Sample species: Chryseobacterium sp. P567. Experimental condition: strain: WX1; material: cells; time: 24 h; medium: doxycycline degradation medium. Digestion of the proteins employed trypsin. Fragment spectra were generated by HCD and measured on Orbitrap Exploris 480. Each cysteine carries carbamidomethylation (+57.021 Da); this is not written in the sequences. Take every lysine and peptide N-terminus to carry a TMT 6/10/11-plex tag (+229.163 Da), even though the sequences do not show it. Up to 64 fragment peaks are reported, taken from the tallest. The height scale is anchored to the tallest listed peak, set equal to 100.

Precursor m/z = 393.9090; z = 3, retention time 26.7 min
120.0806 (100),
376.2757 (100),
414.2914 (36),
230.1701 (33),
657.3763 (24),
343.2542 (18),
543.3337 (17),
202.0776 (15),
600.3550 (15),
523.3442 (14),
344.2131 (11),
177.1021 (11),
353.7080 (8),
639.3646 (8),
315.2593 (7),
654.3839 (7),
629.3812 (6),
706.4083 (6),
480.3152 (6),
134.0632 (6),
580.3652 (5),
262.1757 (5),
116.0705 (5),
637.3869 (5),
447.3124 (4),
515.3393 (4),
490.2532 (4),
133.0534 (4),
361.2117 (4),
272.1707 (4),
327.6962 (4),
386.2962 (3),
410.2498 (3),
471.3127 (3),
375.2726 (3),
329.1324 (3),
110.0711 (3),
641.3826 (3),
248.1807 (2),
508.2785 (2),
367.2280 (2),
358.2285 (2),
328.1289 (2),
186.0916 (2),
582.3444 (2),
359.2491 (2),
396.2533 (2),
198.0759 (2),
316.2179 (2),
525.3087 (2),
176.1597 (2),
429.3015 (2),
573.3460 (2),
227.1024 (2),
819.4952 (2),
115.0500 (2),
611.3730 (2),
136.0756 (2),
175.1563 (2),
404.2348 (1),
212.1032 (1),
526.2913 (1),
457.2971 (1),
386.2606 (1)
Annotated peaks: [(376.2757, "y1"), (523.3442, "y2"), (262.1757, "y2++"), (580.3652, "y3"), (637.3869, "y4"), (343.2542, "b1"), (414.2914, "b2"), (543.3337, "b3"), (600.3550, "b4"), (657.3763, "b5"), (359.2491, "y1-NH3"), (582.3444, "b4-H2O"), (639.3646, "b5-H2O"), (315.2593, "a1"), (386.2962, "a2"), (515.3393, "a3"), (629.3812, "a5"), (115.0500, "GG internal"), (120.0806, "immonium F"), (230.1701, "tag ion")]
Best candidate: IAEGGFK
Estimated confidence: 0.98
Precursor error: -1.1 ppm
Backbone bonds with an ion: 6 of 6
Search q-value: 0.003
Neutral mass: 1178.705 Da